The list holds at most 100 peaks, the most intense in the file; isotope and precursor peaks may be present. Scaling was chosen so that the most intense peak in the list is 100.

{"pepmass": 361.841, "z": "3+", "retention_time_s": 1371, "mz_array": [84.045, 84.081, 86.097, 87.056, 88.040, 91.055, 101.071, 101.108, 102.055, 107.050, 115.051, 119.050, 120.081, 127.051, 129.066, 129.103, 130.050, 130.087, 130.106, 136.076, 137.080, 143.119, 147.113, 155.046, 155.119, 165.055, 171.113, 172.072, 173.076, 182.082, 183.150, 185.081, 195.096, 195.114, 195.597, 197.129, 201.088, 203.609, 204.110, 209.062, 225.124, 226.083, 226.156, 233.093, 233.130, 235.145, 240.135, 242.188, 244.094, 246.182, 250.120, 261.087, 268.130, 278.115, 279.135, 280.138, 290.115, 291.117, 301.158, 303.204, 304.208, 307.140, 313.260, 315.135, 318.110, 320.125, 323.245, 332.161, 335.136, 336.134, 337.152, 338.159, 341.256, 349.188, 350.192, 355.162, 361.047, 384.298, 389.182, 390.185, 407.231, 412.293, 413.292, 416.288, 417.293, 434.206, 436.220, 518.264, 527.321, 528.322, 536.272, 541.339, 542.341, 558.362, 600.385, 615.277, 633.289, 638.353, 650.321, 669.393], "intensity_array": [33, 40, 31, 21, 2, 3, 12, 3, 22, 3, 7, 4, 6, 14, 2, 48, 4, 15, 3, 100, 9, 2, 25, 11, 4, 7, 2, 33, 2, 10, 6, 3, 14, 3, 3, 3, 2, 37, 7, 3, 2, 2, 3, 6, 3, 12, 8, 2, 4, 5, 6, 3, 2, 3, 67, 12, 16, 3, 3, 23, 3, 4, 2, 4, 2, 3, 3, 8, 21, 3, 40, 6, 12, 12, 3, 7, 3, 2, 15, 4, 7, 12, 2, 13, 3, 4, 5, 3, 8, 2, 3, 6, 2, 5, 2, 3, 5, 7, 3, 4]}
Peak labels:
- 182.082: y1
- 279.135: y2
- 407.231: y3
- 536.272: y4
- 650.321: y5
- 172.072: b2
- 335.136: b3
- 434.206: b4
- 518.264: y4-H2O
- 633.289: y5-NH3
- 155.046: b2-NH3
- 318.110: b3-NH3
- 307.140: a3
- 84.045: imm. E-H2O
- 84.081: imm. K-NH3
- 87.056: imm. N
- 101.108: imm. K
- 102.055: imm. E
- 136.076: imm. Y
- 137.080: imm. Y M+1
- 173.076: b2 M+1
- 280.138: y2 M+1
Putative peptide: GNYVNEKPY
Posterior probability: 99%
Mods: none
Chemical formula: C49H70N12O16
Theoretical neutral mass: 1082.5033 Da
Share of listed intensity explained: 41%
Bond coverage: 7 of 8
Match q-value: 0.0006
Measured neutral mass: 1082.501 Da
Residues whose order the peaks leave open: G1-N2

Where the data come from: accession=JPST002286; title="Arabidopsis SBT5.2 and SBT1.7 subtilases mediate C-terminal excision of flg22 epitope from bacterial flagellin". Sample details: organism: Arabidopsis thaliana; strain: Columbia; material: submerged culture medium; genotype: wild type; medium: B5 liquid medium with 1% sucrose; extract: Lys-C/trypsin digest. Protease for the digest: trypsin. Mass spectrometer: Q Exactive. Fragmentation method: HCD.